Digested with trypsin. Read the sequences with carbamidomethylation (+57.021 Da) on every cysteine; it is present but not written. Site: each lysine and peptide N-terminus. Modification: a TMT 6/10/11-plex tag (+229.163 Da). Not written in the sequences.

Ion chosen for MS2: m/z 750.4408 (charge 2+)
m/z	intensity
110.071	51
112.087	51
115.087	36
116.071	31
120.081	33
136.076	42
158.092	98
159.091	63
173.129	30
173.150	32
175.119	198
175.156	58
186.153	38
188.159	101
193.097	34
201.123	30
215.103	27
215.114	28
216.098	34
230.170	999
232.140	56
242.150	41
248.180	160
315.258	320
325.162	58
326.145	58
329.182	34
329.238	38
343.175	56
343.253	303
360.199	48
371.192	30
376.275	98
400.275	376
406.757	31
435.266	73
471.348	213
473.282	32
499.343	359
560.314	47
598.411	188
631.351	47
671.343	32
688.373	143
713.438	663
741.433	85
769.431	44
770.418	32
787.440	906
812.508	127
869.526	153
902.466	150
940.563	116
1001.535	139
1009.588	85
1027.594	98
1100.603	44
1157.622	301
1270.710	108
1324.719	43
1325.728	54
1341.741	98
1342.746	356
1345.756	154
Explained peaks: 175.119 y1 +R | 232.140 y2 +G | 360.199 y3 +Q | 473.282 y4 +L | 560.314 y5 +S | 631.351 y6 +A | 688.373 y7 +G | 787.440 y8 +V | 902.466 y9 +D | 1001.535 y10 +V | 1100.603 y11 +V | 1157.622 y12 +G | 343.253 b1 +L | 400.275 b2 +G | 499.343 b3 +V | 598.411 b4 +V | 713.438 b5 +D | 812.508 b6 +V | 869.526 b7 +G | 940.563 b8 +A | 1027.594 b9 +S | 158.092 y1-NH3 | 215.114 y2-NH3 | 343.175 y3-NH3 | 671.343 y7-NH3 | 769.431 y8-H2O | 770.418 y8-NH3 | 1009.588 b9-H2O | 315.258 a1 | 471.348 a3 | 741.433 parent-H2O^2+ | 173.129 int(SL-CO) | 201.123 int(SL) | 215.103 int(VD) | 216.098 int(GAS) | 242.150 int(LQ) | 329.182 int(SLQ) | 371.192 int(GVVD) | 112.087 Imm-R-NH3 | 230.170 tag ion
Best candidate: LGVVDVGASLQGR [99%]
Calculated mass: 1498.8670 Da; Explained intensity: 79%; Observed mass: 1498.867 Da; Residues whose order the peaks leave open: none